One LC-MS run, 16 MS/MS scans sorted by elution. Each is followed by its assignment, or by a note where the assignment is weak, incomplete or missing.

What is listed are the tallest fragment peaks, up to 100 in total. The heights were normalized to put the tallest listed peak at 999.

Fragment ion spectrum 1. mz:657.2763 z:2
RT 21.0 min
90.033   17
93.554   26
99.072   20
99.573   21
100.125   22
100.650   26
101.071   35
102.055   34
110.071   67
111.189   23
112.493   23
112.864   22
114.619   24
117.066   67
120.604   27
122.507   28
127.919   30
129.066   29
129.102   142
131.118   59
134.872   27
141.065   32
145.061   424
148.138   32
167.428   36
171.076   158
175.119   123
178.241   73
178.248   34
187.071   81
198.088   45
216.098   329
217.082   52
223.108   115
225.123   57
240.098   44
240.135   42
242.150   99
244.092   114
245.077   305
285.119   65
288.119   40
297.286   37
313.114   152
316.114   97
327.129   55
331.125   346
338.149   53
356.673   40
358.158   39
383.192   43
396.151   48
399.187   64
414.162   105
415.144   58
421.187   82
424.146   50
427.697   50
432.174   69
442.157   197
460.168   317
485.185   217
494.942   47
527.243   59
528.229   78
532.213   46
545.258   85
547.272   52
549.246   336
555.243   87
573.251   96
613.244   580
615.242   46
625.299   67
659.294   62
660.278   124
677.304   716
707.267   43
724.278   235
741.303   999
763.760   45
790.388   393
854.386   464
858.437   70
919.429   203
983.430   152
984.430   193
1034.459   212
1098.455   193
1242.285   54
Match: SGADEIQQM[Oxidation]M[Dioxidation]R 90%
Molecular formula: C49H84N16O22S2
Monoisotopic mass: 1312.5388 Da
Bond coverage: 9 of 10
Assignments: 175.119 y1, 338.149 y2, 485.185 y3, 613.244 y4, 741.303 y5, 854.386 y6, 427.697 y6++, 983.430 y7, 1098.455 y8, 145.061 b2, 216.098 b3, 331.125 b4, 460.168 b5, 573.251 b6, 421.187 y3-CH4SO, 549.246 y4-CH4SO, 677.304 y5-CH4SO, 724.278 y5-NH3, 790.388 y6-CH4SO, 919.429 y7-CH4SO, 1034.459 y8-CH4SO, 198.088 b3-H2O, 313.114 b4-H2O, 442.157 b5-H2O, 555.243 b6-H2O, 117.066 a2, 432.174 a5, 545.258 a6, 129.066 int GA, 187.071 int AD, 217.082 int DE-CO, 242.150 int IQ, 244.092 int GAD, 245.077 int DE, 316.114 int ADE, 358.158 int DEI, 101.071 Imm-Q, 102.055 Imm-E

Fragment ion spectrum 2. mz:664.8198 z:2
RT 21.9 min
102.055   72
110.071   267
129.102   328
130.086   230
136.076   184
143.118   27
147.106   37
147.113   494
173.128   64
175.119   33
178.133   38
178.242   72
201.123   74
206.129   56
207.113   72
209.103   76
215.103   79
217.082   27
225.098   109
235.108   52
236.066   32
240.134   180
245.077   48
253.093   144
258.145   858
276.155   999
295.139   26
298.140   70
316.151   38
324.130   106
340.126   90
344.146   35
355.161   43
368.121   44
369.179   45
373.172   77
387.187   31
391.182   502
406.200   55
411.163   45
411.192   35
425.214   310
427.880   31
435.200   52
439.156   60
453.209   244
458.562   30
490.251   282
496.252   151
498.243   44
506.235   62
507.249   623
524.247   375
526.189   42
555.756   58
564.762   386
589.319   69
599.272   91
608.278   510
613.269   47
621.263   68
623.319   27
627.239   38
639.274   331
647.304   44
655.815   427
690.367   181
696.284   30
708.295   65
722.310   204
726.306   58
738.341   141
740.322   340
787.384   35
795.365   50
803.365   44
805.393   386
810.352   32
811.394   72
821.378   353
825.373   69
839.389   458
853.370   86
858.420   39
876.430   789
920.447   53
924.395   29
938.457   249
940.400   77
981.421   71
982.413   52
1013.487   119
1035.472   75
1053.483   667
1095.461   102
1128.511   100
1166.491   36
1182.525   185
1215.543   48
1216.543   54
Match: none found

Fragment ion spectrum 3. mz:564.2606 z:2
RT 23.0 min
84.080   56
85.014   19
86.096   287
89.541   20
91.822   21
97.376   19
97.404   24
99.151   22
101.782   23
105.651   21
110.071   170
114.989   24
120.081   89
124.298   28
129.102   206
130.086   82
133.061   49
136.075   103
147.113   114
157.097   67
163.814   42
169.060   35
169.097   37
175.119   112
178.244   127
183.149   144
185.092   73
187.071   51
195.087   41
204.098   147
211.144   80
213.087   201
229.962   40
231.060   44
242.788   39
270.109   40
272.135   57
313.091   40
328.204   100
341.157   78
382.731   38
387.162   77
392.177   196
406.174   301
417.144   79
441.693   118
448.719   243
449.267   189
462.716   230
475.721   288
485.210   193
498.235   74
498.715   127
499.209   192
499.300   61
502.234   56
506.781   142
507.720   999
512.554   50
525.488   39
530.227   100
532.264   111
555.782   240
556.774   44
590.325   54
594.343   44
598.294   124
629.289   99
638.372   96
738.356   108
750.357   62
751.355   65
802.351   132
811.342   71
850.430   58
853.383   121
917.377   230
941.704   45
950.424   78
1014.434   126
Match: IPDGM[Oxidation]ISGHAN 99%
Molecular formula: C46H74N14O17S
Monoisotopic mass: 1126.5077 Da
Bond coverage: 8 of 10
Assignments: 133.061 y1, 204.098 y2, 341.157 y3, 485.210 y5, 598.294 y6, 802.351 y8, 917.377 y9, 1014.434 y10, 507.720 y10++, 211.144 b2, 530.227 b5, 462.716 b9++, 498.235 b10++, 187.071 y2-NH3, 738.356 y8-CH4SO, 853.383 y9-CH4SO, 475.721 y10-CH4SO++, 498.715 y10-H2O++, 499.209 y10-NH3++, 183.149 a2, 502.234 a5, 532.264 prec-CH4SO++, 185.092 int PD-CO, 195.087 int GH, 213.087 int PD, 270.109 int PDG, 417.144 int PDGM[Oxidation], 86.096 Imm-L/I, 110.071 Imm-H

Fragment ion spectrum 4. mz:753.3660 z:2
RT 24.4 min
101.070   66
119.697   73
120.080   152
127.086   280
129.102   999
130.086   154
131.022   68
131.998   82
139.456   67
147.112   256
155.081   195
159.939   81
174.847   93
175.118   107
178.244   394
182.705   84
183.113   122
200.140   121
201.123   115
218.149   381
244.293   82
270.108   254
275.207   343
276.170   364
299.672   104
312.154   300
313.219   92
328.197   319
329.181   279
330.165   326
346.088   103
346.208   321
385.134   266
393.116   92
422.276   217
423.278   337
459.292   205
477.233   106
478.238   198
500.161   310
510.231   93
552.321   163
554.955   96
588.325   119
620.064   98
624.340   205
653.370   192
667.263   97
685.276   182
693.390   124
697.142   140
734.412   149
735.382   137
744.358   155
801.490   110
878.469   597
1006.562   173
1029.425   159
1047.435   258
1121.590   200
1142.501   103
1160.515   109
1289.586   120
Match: [Delta:H(2)C(2)]-GADDDKGQSFIQAK 90%
Monoisotopic mass: 1504.7158 Da
Bond coverage: 11 of 13
Assignments: 147.112 y1, 218.149 y2, 346.208 y3, 459.292 y4, 693.390 y6, 878.469 y8, 1006.562 y9, 1121.590 y10, 155.081 b2, 270.108 b3, 385.134 b4, 500.161 b5, 685.276 b7, 1047.435 b10, 1160.515 b11, 129.102 y1-H2O, 130.086 y1-NH3, 200.140 y2-H2O, 201.123 y2-NH3, 328.197 y3-H2O, 329.181 y3-NH3, 667.263 b7-H2O, 1029.425 b10-H2O, 1142.501 b11-H2O, 127.086 a2, 744.358 prec-H2O++, 346.088 int DDD, 101.070 Imm-Q, 120.080 Imm-F

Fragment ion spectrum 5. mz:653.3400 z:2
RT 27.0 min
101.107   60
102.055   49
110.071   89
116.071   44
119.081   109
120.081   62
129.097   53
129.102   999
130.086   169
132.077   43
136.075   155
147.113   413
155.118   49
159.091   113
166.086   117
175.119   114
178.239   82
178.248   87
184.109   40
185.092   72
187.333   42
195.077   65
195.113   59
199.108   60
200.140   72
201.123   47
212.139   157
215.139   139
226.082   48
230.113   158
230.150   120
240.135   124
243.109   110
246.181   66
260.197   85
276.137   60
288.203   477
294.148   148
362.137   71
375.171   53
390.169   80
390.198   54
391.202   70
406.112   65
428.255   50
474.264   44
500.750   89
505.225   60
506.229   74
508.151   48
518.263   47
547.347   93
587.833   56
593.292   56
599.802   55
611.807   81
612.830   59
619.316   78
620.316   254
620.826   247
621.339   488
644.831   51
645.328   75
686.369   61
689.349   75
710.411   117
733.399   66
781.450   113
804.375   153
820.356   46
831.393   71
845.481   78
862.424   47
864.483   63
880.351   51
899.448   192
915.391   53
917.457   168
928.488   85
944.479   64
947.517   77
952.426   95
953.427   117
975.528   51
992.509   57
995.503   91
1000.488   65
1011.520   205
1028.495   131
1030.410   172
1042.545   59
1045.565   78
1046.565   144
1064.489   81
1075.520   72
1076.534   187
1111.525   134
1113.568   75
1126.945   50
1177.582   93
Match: KANELEAE[Methyl]IM[Oxidation]K 45%; KANE[Methyl]LEAEIM[Oxidation]K 25%; KANELE[Methyl]AEIM[Oxidation]K 15%
Assignments (best match): 147.113 y1, 294.148 y2, 621.339 y5, 992.509 y8, 1177.582 y10, 200.140 b2, 899.448 b8, 129.102 y1-H2O, 130.086 y1-NH3, 230.150 y2-CH4SO, 276.137 y2-H2O, 1042.545 y9-CH4SO, 995.503 b9-NH3, 101.107 a1, 644.831 prec-NH3++, 102.055 Imm-E, 645.328 prec-NH3++ 13C

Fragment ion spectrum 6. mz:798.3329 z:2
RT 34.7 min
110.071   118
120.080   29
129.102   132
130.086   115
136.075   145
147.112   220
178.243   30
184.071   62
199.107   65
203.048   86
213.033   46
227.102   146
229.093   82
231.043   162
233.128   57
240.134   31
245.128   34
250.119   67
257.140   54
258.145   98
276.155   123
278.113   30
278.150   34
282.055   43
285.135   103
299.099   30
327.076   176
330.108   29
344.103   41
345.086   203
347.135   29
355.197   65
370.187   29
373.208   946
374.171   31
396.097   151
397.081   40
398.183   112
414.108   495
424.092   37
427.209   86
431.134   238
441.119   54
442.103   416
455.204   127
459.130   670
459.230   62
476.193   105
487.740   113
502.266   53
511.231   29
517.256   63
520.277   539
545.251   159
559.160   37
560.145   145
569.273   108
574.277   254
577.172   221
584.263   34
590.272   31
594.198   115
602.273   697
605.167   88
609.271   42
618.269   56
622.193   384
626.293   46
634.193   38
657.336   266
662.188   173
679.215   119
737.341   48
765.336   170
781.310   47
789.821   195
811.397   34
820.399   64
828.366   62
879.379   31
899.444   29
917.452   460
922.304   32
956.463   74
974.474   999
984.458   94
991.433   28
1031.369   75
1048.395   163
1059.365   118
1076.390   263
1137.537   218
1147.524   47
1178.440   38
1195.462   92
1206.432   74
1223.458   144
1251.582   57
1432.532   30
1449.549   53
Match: C[Pyro-carbamidomethyl]SNNYGPYHFPEK 75%
Assignments: 147.112 y1, 276.155 y2, 373.208 y3, 520.277 y4, 657.336 y5, 820.399 y6, 917.452 y7, 459.230 y7++, 974.474 y8, 487.740 y8++, 1137.537 y9, 569.273 y9++, 1251.582 y10, 626.293 y10++, 231.043 b2, 345.086 b3, 459.130 b4, 622.193 b5, 679.215 b6, 1076.390 b9, 1223.458 b10, 1449.549 b12, 129.102 y1-H2O, 130.086 y1-NH3, 258.145 y2-H2O, 355.197 y3-H2O, 502.266 y4-H2O, 899.444 y7-H2O, 956.463 y8-H2O, 213.033 b2-H2O, 327.076 b3-H2O, 441.119 b4-H2O, 442.103 b4-NH3, 605.167 b5-NH3, 662.188 b6-NH3, 922.304 b8-NH3, 1059.365 b9-NH3, 1206.432 b10-NH3, 1432.532 b12-NH3, 203.048 a2, 431.134 a4, 594.198 a5, 1048.395 a9, 1195.462 a10, 789.821 prec-NH3++, 199.107 int PE-CO, 227.102 int PE, 229.093 int NN, 245.128 int FP, 250.119 int NY-CO, 257.140 int HF-CO, 278.113 int NY, 285.135 int HF, 374.171 int FPE, 398.183 int PYH, 455.204 int GPYH, 511.231 int HFPE, 545.251 int PYHF, 110.071 Imm-H, 120.080 Imm-F, 136.075 Imm-Y

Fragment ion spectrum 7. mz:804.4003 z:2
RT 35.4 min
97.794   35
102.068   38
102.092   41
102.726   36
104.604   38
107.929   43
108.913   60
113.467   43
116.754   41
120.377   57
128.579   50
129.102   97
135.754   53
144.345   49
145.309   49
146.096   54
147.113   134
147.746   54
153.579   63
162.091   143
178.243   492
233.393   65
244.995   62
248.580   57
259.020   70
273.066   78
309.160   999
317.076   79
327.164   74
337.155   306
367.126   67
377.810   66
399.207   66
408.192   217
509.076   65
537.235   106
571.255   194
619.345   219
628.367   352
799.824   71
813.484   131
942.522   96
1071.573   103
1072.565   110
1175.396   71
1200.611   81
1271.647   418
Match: [Delta:H(2)C(2)]-FYAEEEGKPVGVEK 70%
Assignments: 147.113 y1, 628.367 y6, 813.484 y8, 942.522 y9, 1071.573 y10, 1200.611 y11, 1271.647 y12, 337.155 b2, 408.192 b3, 537.235 b4, 129.102 y1-H2O, 146.096 a1, 309.160 a2

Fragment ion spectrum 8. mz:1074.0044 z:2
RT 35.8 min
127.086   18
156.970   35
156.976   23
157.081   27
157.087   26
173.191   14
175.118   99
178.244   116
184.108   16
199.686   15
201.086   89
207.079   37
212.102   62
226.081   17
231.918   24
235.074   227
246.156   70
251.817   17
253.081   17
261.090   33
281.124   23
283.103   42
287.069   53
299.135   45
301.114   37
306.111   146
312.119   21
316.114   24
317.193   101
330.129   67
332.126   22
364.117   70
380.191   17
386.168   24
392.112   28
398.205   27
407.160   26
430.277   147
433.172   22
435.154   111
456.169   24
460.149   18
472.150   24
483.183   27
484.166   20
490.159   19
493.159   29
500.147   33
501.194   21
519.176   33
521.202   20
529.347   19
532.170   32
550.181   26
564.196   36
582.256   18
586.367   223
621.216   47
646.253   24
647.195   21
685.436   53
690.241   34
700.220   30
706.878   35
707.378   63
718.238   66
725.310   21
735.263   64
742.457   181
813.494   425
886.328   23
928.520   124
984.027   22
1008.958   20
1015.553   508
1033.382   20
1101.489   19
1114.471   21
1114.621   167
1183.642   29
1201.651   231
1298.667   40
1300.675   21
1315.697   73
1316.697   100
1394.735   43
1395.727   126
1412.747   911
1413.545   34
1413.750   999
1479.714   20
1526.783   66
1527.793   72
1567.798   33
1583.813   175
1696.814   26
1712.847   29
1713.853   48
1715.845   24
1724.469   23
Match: AM[Dioxidation]AEEGNPNSVSDAGVGVLAAR 85%
Molecular formula: C86H143N27O35S
Monoisotopic mass: 2145.9961 Da
Bond coverage: 20 of 21
Assignments: 175.118 y1, 246.156 y2, 317.193 y3, 430.277 y4, 529.347 y5, 586.367 y6, 685.436 y7, 742.457 y8, 813.494 y9, 928.520 y10, 1015.553 y11, 1114.621 y12, 1201.651 y13, 1315.697 y14, 1412.747 y15, 706.878 y15++, 1526.783 y16, 1583.813 y17, 1712.847 y18, 235.074 b2, 306.111 b3, 435.154 b4, 564.196 b5, 621.216 b6, 735.263 b7, 1033.382 b10, 1183.642 y13-H2O, 1298.667 y14-NH3, 1394.735 y15-H2O, 1395.727 y15-NH3, 718.238 b7-NH3, 207.079 a2, 407.160 a4, 184.108 int NP-CO, 201.086 int AE, 212.102 int NP, 281.124 int PNS-H2O, 283.103 int EGN-H2O, 299.135 int PNS, 301.114 int EGN, 312.119 int AEE-H2O, 316.114 int EEG, 330.129 int AEE, 364.117 int M[Dioxidation]AE, 398.205 int PNSV, 493.159 int M[Dioxidation]AEE, 1316.697 y14 13C, 1413.750 y15 13C, 1527.793 y16 13C, 1713.853 y18 13C

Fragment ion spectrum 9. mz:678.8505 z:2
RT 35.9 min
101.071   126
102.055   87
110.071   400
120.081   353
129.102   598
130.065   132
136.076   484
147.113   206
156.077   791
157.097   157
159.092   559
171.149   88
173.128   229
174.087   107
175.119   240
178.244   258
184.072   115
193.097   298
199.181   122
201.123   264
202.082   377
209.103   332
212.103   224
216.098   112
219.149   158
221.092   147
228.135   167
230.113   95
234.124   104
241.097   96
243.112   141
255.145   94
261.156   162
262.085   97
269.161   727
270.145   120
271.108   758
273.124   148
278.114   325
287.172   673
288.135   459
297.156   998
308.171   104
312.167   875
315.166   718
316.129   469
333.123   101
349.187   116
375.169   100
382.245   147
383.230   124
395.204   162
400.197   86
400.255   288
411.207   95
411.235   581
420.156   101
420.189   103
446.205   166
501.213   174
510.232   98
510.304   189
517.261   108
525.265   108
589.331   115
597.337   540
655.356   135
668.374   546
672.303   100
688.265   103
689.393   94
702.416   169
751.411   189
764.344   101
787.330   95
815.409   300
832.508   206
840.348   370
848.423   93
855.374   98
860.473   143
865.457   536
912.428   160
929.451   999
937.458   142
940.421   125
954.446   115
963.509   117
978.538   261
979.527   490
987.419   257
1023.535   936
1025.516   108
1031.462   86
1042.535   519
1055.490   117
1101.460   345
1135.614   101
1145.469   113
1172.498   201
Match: GGSIINM[Oxidation]ASVVGVH 99%
Molecular formula: C57H97N17O19S
Monoisotopic mass: 1355.6867 Da
Bond coverage: 11 of 13
Assignments: 156.077 y1, 255.145 y2, 312.167 y3, 411.235 y4, 510.304 y5, 597.337 y6, 668.374 y7, 815.409 y8, 929.451 y9, 1042.535 y10, 202.082 b3, 315.166 b4, 751.411 y8-CH4SO, 865.457 y9-CH4SO, 912.428 y9-NH3, 978.538 y10-CH4SO, 1025.516 y10-NH3, 184.072 b3-H2O, 297.156 b4-H2O, 525.265 b6-NH3, 672.303 b7-NH3, 174.087 a3, 287.172 a4, 333.123 int NM[Oxidation]A, 375.169 int INM[Oxidation], 420.156 int NM[Oxidation]AS, 446.205 int INM[Oxidation]A, 110.071 Imm-H

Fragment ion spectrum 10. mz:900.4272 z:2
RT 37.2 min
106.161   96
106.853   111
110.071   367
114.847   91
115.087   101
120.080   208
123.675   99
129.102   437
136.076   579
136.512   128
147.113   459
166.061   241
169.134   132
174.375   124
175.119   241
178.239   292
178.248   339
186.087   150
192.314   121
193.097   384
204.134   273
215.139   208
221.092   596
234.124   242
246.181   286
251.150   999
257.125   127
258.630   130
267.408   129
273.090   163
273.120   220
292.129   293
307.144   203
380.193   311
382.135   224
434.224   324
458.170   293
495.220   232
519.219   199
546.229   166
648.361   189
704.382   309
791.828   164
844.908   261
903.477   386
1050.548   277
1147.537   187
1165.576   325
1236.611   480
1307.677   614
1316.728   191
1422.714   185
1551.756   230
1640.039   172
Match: GYASNAADFAQSE[Methyl]EVVK 45%; GYASNAADFAQSEE[Methyl]VVK 45%
Assignments (best match): 147.113 y1, 246.181 y2, 704.382 y6, 903.477 y8, 1050.548 y9, 1165.576 y10, 1236.611 y11, 221.092 b2, 292.129 b3, 129.102 y1-H2O, 546.229 b6-H2O, 193.097 a2, 257.125 int NAA, 273.120 int ASN, 120.080 Imm-F, 136.076 Imm-Y

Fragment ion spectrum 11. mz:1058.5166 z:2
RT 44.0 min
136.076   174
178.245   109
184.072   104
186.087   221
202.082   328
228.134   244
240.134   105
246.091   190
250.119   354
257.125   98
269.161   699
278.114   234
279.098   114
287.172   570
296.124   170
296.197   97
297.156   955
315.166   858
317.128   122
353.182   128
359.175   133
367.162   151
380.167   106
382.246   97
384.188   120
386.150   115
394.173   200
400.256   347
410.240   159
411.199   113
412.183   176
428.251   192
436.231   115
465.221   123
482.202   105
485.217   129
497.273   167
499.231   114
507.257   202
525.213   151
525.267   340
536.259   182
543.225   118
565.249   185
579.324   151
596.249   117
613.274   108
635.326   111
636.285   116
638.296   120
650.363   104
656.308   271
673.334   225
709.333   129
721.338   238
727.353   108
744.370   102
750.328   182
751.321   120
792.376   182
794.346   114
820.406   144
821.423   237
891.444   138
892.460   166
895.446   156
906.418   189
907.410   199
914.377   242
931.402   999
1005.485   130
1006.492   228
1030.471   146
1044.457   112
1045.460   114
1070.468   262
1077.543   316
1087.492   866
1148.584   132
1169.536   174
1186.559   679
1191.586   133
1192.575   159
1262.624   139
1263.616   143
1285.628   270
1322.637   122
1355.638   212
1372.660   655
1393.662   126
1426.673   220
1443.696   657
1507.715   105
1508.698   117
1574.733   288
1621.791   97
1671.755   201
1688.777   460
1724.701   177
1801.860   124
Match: GGSIINMASVVGVHGNAGQANY 99%
Molecular formula: C89H142N28O30S
Monoisotopic mass: 2115.0167 Da
Bond coverage: 14 of 21
Assignments: 296.124 y2, 367.162 y3, 794.346 y8, 931.402 y9, 1030.471 y10, 1087.492 y11, 1186.559 y12, 1285.628 y13, 1372.660 y14, 1443.696 y15, 1574.733 y16, 1688.777 y17, 1801.860 y18, 202.082 b3, 315.166 b4, 428.251 b5, 673.334 b7, 744.370 b8, 278.114 y2-H2O, 279.098 y2-NH3, 914.377 y9-NH3, 1070.468 y11-NH3, 1169.536 y12-NH3, 1355.638 y14-NH3, 1426.673 y15-NH3, 1671.755 y17-NH3, 184.072 b3-H2O, 297.156 b4-H2O, 410.240 b5-H2O, 525.267 b6-NH3, 656.308 b7-NH3, 287.172 a4, 400.256 a5, 186.087 int NA, 228.134 int IN, 246.091 int NM, 257.125 int AGQ, 317.128 int NMA, 359.175 int INM, 380.167 int HGNA, 136.076 Imm-Y

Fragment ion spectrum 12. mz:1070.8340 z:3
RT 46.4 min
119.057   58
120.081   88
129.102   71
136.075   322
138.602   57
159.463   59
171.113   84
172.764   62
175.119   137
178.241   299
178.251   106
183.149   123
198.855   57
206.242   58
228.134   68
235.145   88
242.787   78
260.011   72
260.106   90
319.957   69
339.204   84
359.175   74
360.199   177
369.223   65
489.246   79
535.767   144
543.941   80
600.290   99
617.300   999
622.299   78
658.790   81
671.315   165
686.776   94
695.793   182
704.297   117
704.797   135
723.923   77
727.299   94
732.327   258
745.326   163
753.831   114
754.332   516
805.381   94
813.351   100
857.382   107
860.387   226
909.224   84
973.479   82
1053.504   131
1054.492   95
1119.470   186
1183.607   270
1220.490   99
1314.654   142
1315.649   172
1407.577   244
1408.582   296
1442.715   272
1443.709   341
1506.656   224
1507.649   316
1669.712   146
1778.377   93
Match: AVFSHEGEFDSSNVYVGAMIPLQN[Deamidated]QEGQR 95%
Molecular formula: C139H208N38O48S
Monoisotopic mass: 3209.4724 Da
Bond coverage: 18 of 28
Assignments: 175.119 y1, 360.199 y3, 489.246 y4, 617.300 y5, 732.327 y6, 860.387 y7, 973.479 y8, 535.767 y9++, 1183.607 y10, 1314.654 y11, 1442.715 y13, 171.113 b2, 671.315 b6, 857.382 b8, 1119.470 b10, 1407.577 b13, 704.297 b13++, 1506.656 b14, 753.831 b14++, 1669.712 b15, 1053.504 y9-NH3, 695.793 b13-NH3++, 745.326 b14-NH3++, 228.134 int VGA, 260.106 int GAM, 339.204 int PLQ, 359.175 int VGAM, 120.081 Imm-F, 136.075 Imm-Y, 704.797 b13++ 13C, 1315.649 y11 13C, 1408.582 b13 13C, 1443.709 y13 13C, 1507.649 b14 13C

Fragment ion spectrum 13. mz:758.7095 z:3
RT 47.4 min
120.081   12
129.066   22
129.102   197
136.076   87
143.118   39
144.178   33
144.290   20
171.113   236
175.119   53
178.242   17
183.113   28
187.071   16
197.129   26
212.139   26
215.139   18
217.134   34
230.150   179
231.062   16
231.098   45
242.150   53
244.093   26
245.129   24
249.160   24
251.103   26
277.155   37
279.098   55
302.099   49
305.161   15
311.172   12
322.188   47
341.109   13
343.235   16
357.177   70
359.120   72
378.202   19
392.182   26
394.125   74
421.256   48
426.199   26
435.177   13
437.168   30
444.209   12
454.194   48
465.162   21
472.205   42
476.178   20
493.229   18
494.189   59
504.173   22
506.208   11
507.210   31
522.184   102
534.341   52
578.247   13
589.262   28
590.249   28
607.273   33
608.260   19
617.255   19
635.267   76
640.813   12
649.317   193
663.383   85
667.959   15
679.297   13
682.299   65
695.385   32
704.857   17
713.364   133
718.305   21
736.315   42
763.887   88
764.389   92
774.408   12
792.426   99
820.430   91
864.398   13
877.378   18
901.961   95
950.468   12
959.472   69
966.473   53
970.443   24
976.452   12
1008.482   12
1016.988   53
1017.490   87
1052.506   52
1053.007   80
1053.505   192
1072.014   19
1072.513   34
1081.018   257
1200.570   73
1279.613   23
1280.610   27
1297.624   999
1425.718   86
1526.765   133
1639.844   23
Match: not identified

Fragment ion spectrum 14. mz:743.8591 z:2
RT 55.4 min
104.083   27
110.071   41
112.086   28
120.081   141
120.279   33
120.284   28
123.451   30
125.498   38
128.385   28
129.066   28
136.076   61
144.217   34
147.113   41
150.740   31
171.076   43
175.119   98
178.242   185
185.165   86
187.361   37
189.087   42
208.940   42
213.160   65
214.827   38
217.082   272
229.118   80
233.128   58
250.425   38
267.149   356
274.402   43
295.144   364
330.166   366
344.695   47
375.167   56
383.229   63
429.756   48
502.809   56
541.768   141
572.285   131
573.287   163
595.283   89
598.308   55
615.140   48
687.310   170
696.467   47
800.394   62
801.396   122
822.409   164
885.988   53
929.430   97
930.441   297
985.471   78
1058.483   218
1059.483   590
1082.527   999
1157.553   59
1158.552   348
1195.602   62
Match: TDLVEQ[Deamidated]IDSYFR 99%
Molecular formula: C66H99N15O24
Monoisotopic mass: 1485.6987 Da
Bond coverage: 8 of 11
Assignments: 175.119 y1, 572.285 y4, 929.430 y7, 1058.483 y8, 1157.553 y9, 217.082 b2, 330.166 b3, 687.310 b6, 800.394 b7, 189.087 a2, 112.086 Imm-R-NH3, 120.081 Imm-F, 136.076 Imm-Y

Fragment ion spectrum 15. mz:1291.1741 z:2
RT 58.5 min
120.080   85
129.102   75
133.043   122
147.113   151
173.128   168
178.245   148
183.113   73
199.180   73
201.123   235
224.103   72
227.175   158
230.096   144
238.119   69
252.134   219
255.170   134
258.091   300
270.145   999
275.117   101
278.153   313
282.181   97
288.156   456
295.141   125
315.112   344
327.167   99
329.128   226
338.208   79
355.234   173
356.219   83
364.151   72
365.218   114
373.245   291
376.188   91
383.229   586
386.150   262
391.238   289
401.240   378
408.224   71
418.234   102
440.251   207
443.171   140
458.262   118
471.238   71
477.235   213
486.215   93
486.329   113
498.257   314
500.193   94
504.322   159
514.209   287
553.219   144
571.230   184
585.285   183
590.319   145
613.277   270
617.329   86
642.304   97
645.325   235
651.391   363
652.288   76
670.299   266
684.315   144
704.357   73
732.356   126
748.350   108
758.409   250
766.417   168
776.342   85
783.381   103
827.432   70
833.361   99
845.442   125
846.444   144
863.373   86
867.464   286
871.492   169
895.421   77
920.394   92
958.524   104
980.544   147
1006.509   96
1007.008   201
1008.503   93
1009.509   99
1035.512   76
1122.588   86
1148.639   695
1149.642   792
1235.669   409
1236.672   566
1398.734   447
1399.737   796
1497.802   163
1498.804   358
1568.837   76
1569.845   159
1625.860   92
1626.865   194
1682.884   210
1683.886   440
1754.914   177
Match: ISSILGPC[Carbamidomethyl]AGGAVYSPALTDFIIMK 99%
Molecular formula: C117H189N27O34S2
Monoisotopic mass: 2580.3332 Da
Bond coverage: 18 of 24
Assignments: 147.113 y1, 278.153 y2, 391.238 y3, 504.322 y4, 651.391 y5, 766.417 y6, 867.464 y7, 980.544 y8, 1148.639 y10, 1235.669 y11, 1398.734 y12, 1497.802 y13, 1568.837 y14, 1625.860 y15, 1682.884 y16, 201.123 b2, 288.156 b3, 401.240 b4, 129.102 y1-H2O, 183.113 b2-H2O, 270.145 b3-H2O, 383.229 b4-H2O, 173.128 a2, 373.245 a4, 282.181 int PAL, 315.112 int GPC[Carbamidomethyl], 329.128 int PC[Carbamidomethyl]A, 364.151 int TDF, 376.188 int DFI, 386.150 int GPC[Carbamidomethyl]A, 443.171 int PC[Carbamidomethyl]AGG, 477.235 int LTDF, 498.257 int PALTD, 514.209 int PC[Carbamidomethyl]AGGA, 645.325 int PALTDF, 120.080 Imm-F, 133.043 Imm-C(cam), 1149.642 y10 13C, 1236.672 y11 13C

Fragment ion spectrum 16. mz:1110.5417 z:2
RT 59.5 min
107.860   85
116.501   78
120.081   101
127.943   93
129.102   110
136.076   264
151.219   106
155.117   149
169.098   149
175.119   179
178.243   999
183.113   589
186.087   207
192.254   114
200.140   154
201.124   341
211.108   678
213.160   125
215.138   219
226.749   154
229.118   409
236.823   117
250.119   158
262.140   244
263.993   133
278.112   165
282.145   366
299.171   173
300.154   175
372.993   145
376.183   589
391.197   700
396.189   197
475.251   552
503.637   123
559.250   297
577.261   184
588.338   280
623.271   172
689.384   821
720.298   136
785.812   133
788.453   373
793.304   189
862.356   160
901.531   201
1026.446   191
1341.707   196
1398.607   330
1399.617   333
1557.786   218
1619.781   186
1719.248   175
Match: [Acetyl]-SVANYSDTFEYLVTLVNDK 85%
Molecular formula: C100H150N22O35
Monoisotopic mass: 2219.0634 Da
Bond coverage: 10 of 18
Assignments: 262.140 y2, 376.183 y3, 475.251 y4, 588.338 y5, 689.384 y6, 788.453 y7, 901.531 y8, 229.118 b2, 300.154 b3, 577.261 b5, 129.102 y1-H2O, 211.108 b2-H2O, 282.145 b3-H2O, 396.189 b4-H2O, 559.250 b5-H2O, 862.356 b8-H2O, 201.124 a2, 186.087 int AN, 213.160 int LV, 215.138 int TL, 250.119 int NY-CO, 278.112 int NY, 120.081 Imm-F, 136.076 Imm-Y

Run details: Source organism: Prevotella intermedia ATCC 25611 = DSM 20706. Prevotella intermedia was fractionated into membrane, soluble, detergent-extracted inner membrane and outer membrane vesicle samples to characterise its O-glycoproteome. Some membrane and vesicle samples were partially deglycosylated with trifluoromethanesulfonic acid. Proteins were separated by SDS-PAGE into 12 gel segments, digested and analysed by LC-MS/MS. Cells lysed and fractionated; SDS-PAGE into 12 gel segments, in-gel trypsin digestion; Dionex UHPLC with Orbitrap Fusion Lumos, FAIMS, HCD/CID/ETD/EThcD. Proteins were subjected to digestion with trypsin. The spectra come from Orbitrap Fusion Lumos, and fragmentation was by HCD.